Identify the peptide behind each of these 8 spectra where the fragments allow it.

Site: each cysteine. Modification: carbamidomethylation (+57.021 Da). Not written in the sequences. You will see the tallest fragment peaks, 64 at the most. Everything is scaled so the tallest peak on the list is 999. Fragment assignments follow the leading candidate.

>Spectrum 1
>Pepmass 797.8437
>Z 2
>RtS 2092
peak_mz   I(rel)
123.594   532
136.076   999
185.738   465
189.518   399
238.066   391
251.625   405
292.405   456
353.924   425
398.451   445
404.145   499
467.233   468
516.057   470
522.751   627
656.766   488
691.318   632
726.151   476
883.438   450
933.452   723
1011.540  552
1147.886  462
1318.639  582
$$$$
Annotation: 691.318 (y5), 933.452 (y8), 467.233 (y8^2), 404.145 (b3), 522.751 (y9-H2O^2), 136.076 (Y immonium)
Peptide matches:
- [Gln->pyro-Glu]-QEYEEGGKQCVER [90%]

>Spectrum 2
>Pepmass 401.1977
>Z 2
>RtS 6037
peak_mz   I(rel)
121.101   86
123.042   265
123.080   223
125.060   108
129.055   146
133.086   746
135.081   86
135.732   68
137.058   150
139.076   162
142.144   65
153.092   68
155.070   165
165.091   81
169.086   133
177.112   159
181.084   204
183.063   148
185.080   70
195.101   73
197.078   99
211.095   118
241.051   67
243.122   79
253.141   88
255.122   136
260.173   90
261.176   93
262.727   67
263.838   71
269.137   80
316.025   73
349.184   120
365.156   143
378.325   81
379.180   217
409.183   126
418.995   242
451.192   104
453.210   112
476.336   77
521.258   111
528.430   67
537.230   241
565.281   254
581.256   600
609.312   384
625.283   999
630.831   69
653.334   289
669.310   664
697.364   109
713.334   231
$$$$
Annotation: 349.184 (y3), 453.210 (b4)
Peptide matches:
- FFSASSR [60%]

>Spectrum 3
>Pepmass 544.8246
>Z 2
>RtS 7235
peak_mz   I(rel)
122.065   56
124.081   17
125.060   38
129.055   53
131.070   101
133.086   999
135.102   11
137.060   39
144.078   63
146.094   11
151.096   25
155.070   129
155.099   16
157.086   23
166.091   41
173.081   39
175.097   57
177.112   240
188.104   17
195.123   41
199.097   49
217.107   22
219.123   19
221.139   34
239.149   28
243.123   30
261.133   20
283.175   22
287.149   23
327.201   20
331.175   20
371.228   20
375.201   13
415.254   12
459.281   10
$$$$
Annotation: no ion series assigned
Peptide matches: none found

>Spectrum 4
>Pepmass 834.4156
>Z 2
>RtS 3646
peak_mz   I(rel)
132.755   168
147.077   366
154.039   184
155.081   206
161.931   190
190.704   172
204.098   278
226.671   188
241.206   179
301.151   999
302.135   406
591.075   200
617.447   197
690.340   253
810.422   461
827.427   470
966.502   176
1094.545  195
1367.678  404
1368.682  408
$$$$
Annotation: no ion series assigned
Peptide matches: no reliable match

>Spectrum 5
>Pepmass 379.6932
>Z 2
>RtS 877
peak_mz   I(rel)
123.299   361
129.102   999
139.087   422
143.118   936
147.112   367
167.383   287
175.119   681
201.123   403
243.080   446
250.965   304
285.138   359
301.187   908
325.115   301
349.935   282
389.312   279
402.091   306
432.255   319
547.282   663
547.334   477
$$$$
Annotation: no ion series assigned
Peptide matches: unidentified

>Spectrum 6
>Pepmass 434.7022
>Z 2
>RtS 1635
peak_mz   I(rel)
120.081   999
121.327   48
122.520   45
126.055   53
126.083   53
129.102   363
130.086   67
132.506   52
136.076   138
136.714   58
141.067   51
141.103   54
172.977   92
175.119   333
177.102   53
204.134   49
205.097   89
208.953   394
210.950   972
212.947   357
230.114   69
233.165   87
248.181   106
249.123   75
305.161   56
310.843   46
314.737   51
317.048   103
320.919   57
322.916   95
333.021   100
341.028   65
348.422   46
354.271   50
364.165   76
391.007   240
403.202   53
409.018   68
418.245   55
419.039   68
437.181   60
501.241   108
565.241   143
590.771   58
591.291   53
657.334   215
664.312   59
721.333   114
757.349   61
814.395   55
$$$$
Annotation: 175.119 (y1), 437.181 (y3), 565.241 (y4), 664.312 (y5), 721.333 (y6), 205.097 (b2), 501.241 (y4-CH4SO), 657.334 (y6-CH4SO), 177.102 (a2), 120.081 (F immonium)
Peptide matches:
- FGVQM[Oxidation]DR [85%]

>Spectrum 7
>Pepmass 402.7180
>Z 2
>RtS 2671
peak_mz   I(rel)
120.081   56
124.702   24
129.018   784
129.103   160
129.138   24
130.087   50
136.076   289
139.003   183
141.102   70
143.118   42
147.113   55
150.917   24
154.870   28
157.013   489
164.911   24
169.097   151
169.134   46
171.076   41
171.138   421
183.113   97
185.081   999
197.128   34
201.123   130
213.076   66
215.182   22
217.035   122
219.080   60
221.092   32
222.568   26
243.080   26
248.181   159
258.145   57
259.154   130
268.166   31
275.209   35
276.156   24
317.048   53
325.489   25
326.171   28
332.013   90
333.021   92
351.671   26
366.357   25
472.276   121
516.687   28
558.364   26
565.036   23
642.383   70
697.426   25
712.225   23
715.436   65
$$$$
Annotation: no ion series assigned
Peptide matches: unassigned

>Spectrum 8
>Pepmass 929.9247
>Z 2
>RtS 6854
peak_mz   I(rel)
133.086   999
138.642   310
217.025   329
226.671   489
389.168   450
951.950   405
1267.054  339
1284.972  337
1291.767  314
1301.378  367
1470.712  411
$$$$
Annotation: 1470.712 (y13)
Peptide matches:
- CDIDVSTEAMYAATRR [40%]

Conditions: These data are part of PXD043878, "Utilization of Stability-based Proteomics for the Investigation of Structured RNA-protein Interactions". Sampled organism(s): Homo sapiens. The proteins underwent trypsin digestion. The instrument was Orbitrap Exploris 480, and the fragmentation method was HCD.